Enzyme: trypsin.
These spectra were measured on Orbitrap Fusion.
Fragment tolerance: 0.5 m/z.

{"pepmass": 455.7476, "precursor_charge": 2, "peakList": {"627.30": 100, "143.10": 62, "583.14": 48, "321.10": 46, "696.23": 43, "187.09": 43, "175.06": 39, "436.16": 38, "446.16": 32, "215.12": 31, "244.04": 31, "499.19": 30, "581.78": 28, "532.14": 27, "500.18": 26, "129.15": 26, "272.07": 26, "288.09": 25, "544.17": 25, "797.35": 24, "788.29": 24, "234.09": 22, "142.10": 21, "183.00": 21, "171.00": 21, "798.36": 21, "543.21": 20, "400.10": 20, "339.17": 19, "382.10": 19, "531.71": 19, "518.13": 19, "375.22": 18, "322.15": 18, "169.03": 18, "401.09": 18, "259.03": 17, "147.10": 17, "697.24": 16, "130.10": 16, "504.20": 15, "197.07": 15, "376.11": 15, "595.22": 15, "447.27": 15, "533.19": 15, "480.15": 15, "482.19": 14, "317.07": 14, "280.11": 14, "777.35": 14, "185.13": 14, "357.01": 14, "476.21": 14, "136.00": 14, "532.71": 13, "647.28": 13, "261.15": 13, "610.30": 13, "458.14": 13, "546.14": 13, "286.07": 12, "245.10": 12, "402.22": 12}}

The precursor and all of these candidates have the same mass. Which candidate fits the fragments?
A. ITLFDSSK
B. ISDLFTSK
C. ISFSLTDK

Answer: A

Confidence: 0.99
Fragment annotation:
- 147.10: y1
- 234.09: y2
- 321.10: y3
- 436.16: y4
- 583.14: y5
- 696.23: y6
- 797.35: y7
- 215.12: b2
- 197.07: b2-H2O
- 187.09: a2
- 697.24: y6 iso1